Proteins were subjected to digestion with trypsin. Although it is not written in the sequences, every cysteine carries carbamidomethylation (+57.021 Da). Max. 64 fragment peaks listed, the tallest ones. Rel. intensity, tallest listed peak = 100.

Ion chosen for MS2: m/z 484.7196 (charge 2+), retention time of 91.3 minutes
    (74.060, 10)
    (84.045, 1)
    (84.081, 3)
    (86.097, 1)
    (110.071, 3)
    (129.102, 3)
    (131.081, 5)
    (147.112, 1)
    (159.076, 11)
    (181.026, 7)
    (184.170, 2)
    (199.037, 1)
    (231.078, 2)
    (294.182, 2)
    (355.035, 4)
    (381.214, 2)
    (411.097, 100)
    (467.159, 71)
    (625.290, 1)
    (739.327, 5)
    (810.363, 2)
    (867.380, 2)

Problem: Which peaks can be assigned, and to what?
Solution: y1 at 147.112, y2 at 294.182, y3 at 381.214, y5 at 625.290, y6 at 739.327, y7 at 810.363, y8 at 867.380, b2 at 159.076, y1-H2O at 129.102, a1 at 74.060, a2 at 131.081, imm. E-H2O at 84.045, imm. K-NH3 at 84.081

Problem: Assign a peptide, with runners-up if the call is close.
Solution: TGANDESFK
Probability: 99%

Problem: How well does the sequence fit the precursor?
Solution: By calculation the m/z is 484.7196, which means an error of 0.0 ppm.

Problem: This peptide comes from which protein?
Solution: Hydantoinase B/oxoprolinase family protein (HG562_03450, A0AAE7TSL7, Helicobacter pylori), residues 193 to 201 (other genes whose proteins hold it: 31).

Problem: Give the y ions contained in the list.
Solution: y1, y2, y3, y5, y6, y7 and y8.

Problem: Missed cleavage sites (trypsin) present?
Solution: None present.